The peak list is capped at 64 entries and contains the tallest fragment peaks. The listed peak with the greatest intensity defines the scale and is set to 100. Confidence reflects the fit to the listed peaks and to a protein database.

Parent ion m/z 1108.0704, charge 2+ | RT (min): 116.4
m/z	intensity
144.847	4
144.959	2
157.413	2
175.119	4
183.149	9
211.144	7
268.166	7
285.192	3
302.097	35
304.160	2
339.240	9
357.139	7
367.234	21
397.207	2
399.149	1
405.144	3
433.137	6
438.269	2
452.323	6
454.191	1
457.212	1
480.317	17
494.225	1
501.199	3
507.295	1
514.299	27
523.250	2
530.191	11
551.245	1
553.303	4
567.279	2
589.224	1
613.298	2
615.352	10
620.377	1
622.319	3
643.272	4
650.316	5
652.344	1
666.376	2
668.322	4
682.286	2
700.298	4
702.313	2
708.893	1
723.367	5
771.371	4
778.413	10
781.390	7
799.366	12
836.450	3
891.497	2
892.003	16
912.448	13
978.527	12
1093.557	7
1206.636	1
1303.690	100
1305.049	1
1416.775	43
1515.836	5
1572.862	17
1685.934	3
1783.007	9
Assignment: ADDMPIGVLPIDSIYTPIER - near certain, 99%
Modified residues: none
Calculated monoisotopic mass: 2214.1242 Da
Error: +0.9 ppm
Explained intensity: 82%
Bonds covered: 16 of 19
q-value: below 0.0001
Residues the ladder does not order: A1-D3, P17-I18
Ions assigned: 1303.690 is y11, 1416.775 is y12, 302.097 is b3, 514.299 is y4, 367.234 is PIGV internal, 1572.862 is y14, 480.317 is PIGVL internal, 892.003 is y16++, 912.448 is b9, 799.366 is b8, 978.527 is y8, 530.191 is b5, 615.352 is y5, 778.413 is y6, 1783.007 is y16, 183.149 is PI-CO internal, 1093.557 is y9, 268.166 is PIG internal, 211.144 is PI internal, 433.137 is b4, 1515.836 is y13, 175.119 is y1, 643.272 is b6, 700.298 is b7, 771.371 is a8, 405.144 is a4, 1685.934 is y15, 304.160 is y2, 682.286 is b7-H2O, 891.497 is y7, 457.212 is DMPI internal, 652.344 is y11++, 1206.636 is y10, 708.893 is y12++

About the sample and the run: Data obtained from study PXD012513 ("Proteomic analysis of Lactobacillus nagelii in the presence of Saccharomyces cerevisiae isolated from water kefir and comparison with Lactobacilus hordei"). Experimental condition: organism: Liquorilactobacillus hordei; strain: TMW 1.1822; material: whole culture cells; treatment: none (single culture); time: 10 hour; medium: water kefir medium. Proteins were digested with trypsin. The peptide ions were fragmented by HCD; the mass spectrometer was Q Exactive HF.